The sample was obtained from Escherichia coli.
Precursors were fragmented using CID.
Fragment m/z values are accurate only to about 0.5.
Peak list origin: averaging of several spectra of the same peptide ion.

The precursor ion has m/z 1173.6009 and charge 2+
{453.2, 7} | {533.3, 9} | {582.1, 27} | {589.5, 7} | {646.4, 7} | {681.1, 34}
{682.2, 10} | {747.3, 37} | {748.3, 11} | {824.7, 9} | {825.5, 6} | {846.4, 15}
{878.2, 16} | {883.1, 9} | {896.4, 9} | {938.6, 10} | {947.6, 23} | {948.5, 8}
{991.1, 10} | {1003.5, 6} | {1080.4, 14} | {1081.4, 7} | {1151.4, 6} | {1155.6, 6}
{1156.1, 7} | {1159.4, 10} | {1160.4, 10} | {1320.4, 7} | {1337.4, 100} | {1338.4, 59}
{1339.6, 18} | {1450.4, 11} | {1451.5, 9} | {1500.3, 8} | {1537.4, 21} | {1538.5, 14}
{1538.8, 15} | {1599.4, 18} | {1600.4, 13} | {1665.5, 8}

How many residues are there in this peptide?
20 residues long.

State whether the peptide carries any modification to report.
Yep: cyclisation to pyroglutamate on Q1 and carbamidomethylation on C10.

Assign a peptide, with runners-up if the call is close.
* Q[Gln->pyro-Glu]LLDEVQSIC[Carbamidomethyl]PPHVTIMQVR [99%]

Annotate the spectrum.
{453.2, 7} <b4> | {533.3, 9} <y4> | {582.1, 27} <b5> | {589.5, 7} <y10 2+> | {646.4, 7} <y5> | {681.1, 34} <b6>
{682.2, 10} <b6 iso1> | {747.3, 37} <y6> | {748.3, 11} <y6 iso1> | {824.7, 9} <n/a> | {825.5, 6} <n/a> | {846.4, 15} <y7>
{878.2, 16} <b8-H2O> | {883.1, 9} <y15 2+> | {896.4, 9} <b8> | {938.6, 10} <n/a> | {947.6, 23} <y16 2+> | {948.5, 8} <n/a>
{991.1, 10} <n/a> | {1003.5, 6} <n/a> | {1080.4, 14} <y9> | {1081.4, 7} <y9 iso1> | {1151.4, 6} <b10-H2O> | {1155.6, 6} <n/a>
{1156.1, 7} <n/a> | {1159.4, 10} <y10-H2O> | {1160.4, 10} <n/a> | {1320.4, 7} <y11-NH3> | {1337.4, 100} <y11> | {1338.4, 59} <y11 iso1>
{1339.6, 18} <n/a> | {1450.4, 11} <y12> | {1451.5, 9} <y12 iso1> | {1500.3, 8} <b13> | {1537.4, 21} <y13> | {1538.5, 14} <y13 iso1>
{1538.8, 15} <n/a> | {1599.4, 18} <b14> | {1600.4, 13} <b14 iso1> | {1665.5, 8} <y14>

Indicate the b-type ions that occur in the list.
b4, b5, b6, b8, b13 and b14.

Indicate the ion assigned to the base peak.
The ion observed at m/z 1337.4 is y11. It represents the last 11 residues (CPPHVTIMQVR), charge 1+.

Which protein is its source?
UTP--glucose-1-phosphate uridylyltransferase (galU, P0AEP3), residues 89 to 108.

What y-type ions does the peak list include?
y4, y5, y6, y7, y9, y10, y11, y12, y13, y14, y15 and y16.